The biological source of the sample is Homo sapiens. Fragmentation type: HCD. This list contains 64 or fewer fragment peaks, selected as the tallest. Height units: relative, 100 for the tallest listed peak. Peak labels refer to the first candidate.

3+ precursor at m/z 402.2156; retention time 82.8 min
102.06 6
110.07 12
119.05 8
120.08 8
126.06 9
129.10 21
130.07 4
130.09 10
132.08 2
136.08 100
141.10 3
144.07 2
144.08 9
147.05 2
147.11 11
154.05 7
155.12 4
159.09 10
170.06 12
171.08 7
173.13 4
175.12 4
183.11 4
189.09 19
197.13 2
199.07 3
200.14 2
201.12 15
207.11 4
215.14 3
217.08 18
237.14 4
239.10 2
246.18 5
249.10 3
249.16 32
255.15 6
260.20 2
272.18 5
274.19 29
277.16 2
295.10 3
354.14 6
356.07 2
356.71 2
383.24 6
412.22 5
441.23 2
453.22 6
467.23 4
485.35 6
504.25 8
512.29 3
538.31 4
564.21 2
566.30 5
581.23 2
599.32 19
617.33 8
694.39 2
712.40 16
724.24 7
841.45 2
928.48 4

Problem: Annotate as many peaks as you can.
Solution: 102.06 (imm(E)); 110.07 (imm(H)); 129.10 (y1-H2O); 130.09 (y1-NH3); 136.08 (imm(Y)); 147.11 (y1); 173.13 (internal LS-CO); 183.11 (internal LS-H2O); 189.09 (internal SE-CO); 199.07 (internal SE-H2O); 201.12 (internal LS); 217.08 (internal SE); 237.14 (internal HV); 246.18 (y2); 249.16 (a2); 277.16 (b2); 354.14 (internal SEH); 356.71 (y6 2+); 383.24 (y3); 412.22 (y7-H2O 2+); 453.22 (internal SEHV); 467.23 (internal LSEH); 512.29 (y4); 599.32 (y5); 694.39 (y6-H2O); 712.40 (y6); 841.45 (y7); 928.48 (y8)

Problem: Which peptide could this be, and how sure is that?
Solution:
1. YLSELSEHVK, probability 0.99